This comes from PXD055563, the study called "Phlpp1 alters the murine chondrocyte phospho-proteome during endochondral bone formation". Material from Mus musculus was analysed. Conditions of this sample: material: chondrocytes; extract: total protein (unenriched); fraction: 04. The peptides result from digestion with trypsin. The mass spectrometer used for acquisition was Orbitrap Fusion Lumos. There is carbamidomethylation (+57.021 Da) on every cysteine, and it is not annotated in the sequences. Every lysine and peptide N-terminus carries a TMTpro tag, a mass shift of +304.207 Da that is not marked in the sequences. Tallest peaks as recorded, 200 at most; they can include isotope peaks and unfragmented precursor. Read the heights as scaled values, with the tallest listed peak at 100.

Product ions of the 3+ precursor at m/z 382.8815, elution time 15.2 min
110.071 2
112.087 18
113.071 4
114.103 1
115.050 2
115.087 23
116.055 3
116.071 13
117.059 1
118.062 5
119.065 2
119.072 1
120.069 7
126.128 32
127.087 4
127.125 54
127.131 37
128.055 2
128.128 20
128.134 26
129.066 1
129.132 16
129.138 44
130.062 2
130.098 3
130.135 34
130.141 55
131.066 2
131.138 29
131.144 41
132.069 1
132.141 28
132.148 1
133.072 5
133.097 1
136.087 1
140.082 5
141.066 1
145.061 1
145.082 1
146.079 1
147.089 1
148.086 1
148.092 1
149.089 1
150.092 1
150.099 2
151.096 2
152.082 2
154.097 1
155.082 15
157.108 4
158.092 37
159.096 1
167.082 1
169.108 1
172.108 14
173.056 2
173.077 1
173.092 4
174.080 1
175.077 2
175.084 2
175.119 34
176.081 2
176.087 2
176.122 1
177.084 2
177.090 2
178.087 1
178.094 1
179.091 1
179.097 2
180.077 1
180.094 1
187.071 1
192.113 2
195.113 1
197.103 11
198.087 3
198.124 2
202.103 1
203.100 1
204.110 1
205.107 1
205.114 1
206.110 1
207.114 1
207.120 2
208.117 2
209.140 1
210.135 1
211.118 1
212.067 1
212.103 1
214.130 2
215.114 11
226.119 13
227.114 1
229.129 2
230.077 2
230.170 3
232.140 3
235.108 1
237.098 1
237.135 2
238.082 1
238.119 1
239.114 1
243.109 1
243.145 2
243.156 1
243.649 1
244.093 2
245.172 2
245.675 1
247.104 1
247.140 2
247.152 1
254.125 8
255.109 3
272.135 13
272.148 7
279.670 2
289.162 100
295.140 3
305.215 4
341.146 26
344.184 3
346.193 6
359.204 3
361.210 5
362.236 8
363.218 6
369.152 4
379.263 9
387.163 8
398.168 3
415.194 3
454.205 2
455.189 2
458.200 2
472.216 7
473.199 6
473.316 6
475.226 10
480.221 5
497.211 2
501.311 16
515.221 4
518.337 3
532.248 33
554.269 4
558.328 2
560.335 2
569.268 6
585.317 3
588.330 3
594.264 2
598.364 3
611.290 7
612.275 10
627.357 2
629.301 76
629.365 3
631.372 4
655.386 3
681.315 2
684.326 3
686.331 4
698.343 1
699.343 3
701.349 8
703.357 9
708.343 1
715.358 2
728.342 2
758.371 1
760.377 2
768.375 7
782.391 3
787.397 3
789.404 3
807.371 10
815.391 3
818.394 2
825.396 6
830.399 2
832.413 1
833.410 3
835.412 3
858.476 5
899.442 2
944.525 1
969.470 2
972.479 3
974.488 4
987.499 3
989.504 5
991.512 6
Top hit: GRPGADGGR
Confidence: 0.99
Formula: C40[13C]7H80N16[15N]2O15
Precursor error: +0.1 ppm
Explained intensity: 69%
Bond coverage: 7 of 8
Fragment annotation: 112.087 (Imm-R-NH3), 115.050 (int. GG), 126.128 (reporter ion), 127.087 (int. PG-CO), 127.125 (reporter ion), 127.131 (reporter ion), 128.128 (reporter ion), 128.134 (reporter ion), 129.066 (int. GA), 129.132 (reporter ion), 129.138 (reporter ion), 130.135 (reporter ion), 130.141 (reporter ion), 131.138 (reporter ion), 131.144 (reporter ion), 132.141 (reporter ion), 132.148 (reporter ion), 145.061 (int. DG-CO), 155.082 (int. PG), 157.108 (y1-H2O), 158.092 (y1-NH3), 159.096 (y1-NH3+i), 173.056 (int. DG), 175.119 (y1), 176.122 (y1+i), 178.087 (y6(3+)), 187.071 (int. AD), 214.130 (y2-H2O), 215.114 (y2-NH3), 226.119 (int. PGA), 230.077 (int. DGG), 232.140 (y2), 238.119 (y5(2+)), 244.093 (int. GAD), 272.135 (y3-NH3), 289.162 (y3), 305.215 (whole tag), 341.146 (int. PGAD), 362.236 (b1), 387.163 (y4-NH3), 398.168 (int. PGADG), 455.189 (int. PGADGG), 458.200 (y5-NH3), 475.226 (y5), 501.311 (b2-NH3), 515.221 (y6-NH3), 518.337 (b2), 532.248 (y6), 598.364 (b3-NH3), 611.290 (y7-H2O), 612.275 (y7-NH3), 629.301 (y7), 655.386 (b4-NH3), 768.375 (y8-NH3), 858.476 (b6)